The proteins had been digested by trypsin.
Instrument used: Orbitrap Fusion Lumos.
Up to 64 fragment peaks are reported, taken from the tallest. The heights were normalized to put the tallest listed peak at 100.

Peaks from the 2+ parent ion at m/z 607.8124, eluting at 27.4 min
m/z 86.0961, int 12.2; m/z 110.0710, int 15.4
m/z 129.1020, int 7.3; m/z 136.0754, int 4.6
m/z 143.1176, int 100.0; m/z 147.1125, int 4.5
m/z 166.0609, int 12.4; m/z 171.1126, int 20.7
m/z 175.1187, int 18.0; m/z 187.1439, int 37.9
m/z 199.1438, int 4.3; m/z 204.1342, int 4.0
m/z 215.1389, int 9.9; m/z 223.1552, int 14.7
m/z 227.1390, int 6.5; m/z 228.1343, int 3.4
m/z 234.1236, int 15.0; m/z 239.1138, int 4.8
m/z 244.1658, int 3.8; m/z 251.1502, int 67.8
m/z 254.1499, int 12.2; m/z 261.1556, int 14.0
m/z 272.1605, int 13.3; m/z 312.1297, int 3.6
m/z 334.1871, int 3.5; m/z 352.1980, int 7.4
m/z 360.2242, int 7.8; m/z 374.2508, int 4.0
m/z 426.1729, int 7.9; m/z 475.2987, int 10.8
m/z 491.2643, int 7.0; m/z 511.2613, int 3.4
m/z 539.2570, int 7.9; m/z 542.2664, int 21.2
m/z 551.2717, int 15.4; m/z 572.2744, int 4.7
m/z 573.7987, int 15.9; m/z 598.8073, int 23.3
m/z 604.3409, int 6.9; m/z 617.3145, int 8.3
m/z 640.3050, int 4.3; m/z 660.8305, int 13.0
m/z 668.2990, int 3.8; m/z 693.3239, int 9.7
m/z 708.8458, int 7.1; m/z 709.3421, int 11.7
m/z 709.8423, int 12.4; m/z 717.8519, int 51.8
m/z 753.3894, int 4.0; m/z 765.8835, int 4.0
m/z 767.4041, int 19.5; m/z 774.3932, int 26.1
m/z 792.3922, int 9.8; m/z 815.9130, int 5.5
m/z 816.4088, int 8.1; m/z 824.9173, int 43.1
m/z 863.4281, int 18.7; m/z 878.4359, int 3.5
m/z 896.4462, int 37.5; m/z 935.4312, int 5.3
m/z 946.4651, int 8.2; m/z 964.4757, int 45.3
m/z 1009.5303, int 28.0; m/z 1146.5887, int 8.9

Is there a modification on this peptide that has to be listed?
Modifications to report: none.

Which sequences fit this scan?
LHTAVSDMVGGK (near certain)

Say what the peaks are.
ion	m/z
b2	251.1502
y10	964.4757
parent-H2O²⁺	598.8073
y11-H2O²⁺	542.2664
y9	863.4281
imm(H)	110.0710
y11²⁺	551.2717
a2	223.1552
y3	261.1556
imm(L/I)	86.0961
y8	792.3922
y7	693.3239
y10-H2O	946.4651
y4	360.2242
b3	352.1980
y1-H2O	129.1020
y5	491.2643
y1	147.1125
y2	204.1342
b3-H2O	334.1871
Further peaks fit a co-eluting peptide: GITINSSHIEYETAKR [z=3] - b2 171.1126, y1 175.1187, b3 272.1605, y3 374.2508, y4 475.2987, y5 604.3409, y6 767.4041, y7 896.4462, y8 1009.5303, y9 1146.5887